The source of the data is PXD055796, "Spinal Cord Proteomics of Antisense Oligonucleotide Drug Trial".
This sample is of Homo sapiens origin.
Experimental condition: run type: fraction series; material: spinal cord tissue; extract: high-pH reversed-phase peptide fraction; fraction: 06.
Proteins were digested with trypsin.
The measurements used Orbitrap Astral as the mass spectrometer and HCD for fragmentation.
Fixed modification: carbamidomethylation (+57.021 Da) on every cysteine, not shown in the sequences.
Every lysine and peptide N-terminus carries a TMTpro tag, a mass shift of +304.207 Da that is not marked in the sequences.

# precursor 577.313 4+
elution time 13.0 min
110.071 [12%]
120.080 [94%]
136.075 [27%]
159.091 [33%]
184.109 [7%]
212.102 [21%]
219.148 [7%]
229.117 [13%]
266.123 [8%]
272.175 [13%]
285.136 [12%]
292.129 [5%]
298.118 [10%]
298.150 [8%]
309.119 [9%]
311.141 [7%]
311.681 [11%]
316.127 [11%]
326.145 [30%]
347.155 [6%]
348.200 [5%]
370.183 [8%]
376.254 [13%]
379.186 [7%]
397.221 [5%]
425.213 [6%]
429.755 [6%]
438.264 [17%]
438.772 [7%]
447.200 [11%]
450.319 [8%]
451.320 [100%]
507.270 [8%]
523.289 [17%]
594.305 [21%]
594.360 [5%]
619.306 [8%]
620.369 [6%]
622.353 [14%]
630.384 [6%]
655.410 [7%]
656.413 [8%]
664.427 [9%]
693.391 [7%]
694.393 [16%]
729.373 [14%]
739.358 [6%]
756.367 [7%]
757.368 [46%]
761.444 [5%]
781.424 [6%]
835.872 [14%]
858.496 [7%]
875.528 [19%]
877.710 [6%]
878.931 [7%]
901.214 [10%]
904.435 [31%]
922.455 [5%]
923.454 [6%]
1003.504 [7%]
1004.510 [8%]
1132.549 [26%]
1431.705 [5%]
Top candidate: N[Deamidated]SSYFVEWIPNNVK
Posterior probability: 95%
Also possible: none
Elemental formula: C95[13C]14H162N20[15N]4O30 | Monoisotopic mass: 2305.2240 Da | Share of listed intensity explained: 67% | Backbone bonds with an ion: 9 of 13 | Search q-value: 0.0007
Explained peaks: 451.320 y1; 120.080 imm F; 757.368 b4; 159.091 imm W; 904.435 b5; 326.145 int PNN; 136.075 imm Y; 1132.549 b7; 212.102 int PN; 594.305 b3; 875.528 y5; 438.264 y5 2+; 729.373 a4; 229.117 int VE; 316.127 int EW; 298.118 int EW-H2O; 664.427 y3; 1004.510 b6 iso1; 507.270 b2; 858.496 y5-NH3; 1003.504 b6; 311.141 int YF; 693.391 y9-NH3 2+; 184.109 int PN-CO; 425.213 int PNNV; 429.755 y5-NH3 2+; 739.358 b4-H2O; 397.221 int WIP; 1431.705 b9; 761.444 y4-NH3